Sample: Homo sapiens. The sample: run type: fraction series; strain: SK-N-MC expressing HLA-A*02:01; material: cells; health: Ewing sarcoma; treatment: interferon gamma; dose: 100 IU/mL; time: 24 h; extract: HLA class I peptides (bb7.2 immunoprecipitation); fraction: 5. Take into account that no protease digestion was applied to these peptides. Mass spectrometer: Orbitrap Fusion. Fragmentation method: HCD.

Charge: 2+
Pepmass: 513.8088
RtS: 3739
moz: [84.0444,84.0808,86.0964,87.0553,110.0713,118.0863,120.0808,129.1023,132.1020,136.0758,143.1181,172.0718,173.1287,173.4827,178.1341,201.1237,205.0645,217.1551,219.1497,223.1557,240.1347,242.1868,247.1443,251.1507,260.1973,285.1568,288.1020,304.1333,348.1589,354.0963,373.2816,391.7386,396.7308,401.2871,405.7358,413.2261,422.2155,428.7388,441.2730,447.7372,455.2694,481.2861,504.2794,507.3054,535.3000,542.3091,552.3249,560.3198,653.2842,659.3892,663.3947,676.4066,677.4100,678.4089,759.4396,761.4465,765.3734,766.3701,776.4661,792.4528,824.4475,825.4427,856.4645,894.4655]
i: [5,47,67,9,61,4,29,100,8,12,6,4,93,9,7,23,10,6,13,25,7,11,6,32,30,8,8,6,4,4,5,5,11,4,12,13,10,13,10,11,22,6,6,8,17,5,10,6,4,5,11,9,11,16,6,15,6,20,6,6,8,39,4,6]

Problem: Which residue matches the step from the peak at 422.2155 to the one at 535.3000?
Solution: The two peaks differ by 113.0845; this matches leucine or isoleucine (L/I), residue mass 113.0841.

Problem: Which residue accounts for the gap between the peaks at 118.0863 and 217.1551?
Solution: The residue matching the gap of 99.0688 is valine (V), residue mass 99.0684.

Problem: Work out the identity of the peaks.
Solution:
118.0863,y1 +V
217.1551,y2 +V
776.4661,y7
251.1507,b2 +HL
422.2155,b4 +GN
535.3000,b5 +L
663.3947,b6 +K
405.7358,b7++ +F
455.2694,b8++ +V
759.4396,y7-NH3
792.4528,b7-H2O
396.7308,b7-H2O++
223.1557,a2
507.3054,a5
285.1568,internal LGN
84.0808,imm K-NH3
86.0964,imm L/I
87.0553,imm N
110.0713,imm H
120.0808,imm F

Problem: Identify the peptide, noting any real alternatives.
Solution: HLGNLKFVV (confidence 0.99)